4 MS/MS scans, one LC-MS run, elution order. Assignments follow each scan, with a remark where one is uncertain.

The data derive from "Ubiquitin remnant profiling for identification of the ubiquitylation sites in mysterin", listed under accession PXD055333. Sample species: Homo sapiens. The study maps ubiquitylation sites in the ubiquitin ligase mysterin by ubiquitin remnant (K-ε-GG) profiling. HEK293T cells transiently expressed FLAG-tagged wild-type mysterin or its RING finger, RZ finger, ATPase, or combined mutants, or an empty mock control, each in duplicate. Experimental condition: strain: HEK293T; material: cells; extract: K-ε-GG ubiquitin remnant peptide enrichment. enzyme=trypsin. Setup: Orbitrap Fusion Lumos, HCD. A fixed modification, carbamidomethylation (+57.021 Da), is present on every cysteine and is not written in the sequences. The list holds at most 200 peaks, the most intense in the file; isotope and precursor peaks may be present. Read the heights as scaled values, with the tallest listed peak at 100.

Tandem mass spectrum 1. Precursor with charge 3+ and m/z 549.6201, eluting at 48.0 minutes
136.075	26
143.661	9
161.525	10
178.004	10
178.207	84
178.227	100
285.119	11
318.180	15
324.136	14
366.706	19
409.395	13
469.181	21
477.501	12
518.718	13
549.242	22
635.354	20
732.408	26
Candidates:
#1 YPFHK[GG]QPPTYVR 0.60
Neutral mass: 1645.838 Da
Labelled peaks: 136.075 is imm Y | 318.180 is y5²⁺ | 366.706 is y6²⁺ | 635.354 is y5 | 732.408 is y6

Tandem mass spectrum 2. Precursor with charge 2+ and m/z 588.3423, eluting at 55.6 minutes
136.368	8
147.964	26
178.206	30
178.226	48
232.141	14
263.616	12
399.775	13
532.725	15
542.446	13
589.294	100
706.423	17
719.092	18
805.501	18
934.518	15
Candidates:
#1 AAVEVFGK[GG]LK 0.55
#2 AAVEVFGKLK[GG] 0.35
Neutral mass: 1174.670 Da
Labelled peaks, assuming the first: 706.423 is y5 | 805.501 is y6 | 934.518 is y7

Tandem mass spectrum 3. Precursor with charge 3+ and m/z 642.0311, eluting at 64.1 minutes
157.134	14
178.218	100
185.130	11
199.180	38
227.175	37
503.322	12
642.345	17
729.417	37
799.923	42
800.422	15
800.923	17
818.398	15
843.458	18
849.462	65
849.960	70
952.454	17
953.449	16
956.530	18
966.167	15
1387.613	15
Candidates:
#1 LLVGVDEK[GG]LNPEDIKK 0.90
Calculated monoisotopic mass: 1923.0677 Da; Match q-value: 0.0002; Neutral mass: 1923.071 Da
Labelled peaks: 199.180 is a2 | 227.175 is b2 | 503.322 is y4 | 729.417 is y6 | 799.923 is y13²⁺ | 800.422 is y13²⁺ isotope | 800.923 is y13²⁺ 2nd isotope | 843.458 is y7 | 849.462 is y14²⁺ | 849.960 is y14²⁺ isotope | 956.530 is y8

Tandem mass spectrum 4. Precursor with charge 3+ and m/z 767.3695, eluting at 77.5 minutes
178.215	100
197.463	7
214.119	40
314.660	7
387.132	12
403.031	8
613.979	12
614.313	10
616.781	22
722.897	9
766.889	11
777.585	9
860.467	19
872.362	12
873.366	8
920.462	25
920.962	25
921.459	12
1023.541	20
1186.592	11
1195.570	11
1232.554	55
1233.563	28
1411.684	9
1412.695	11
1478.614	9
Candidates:
#1 [Acetyl]-AEQSDEAVK[GG]YYTLEEIQK 0.60
Neutral mass: 2299.087 Da
Labelled peaks: 860.467 is y7 | 872.362 is b8 | 873.366 is b8 isotope | 1023.541 is y8 | 1186.592 is y9 | 1411.684 is y10-NH3 | 1412.695 is y10-NH3 isotope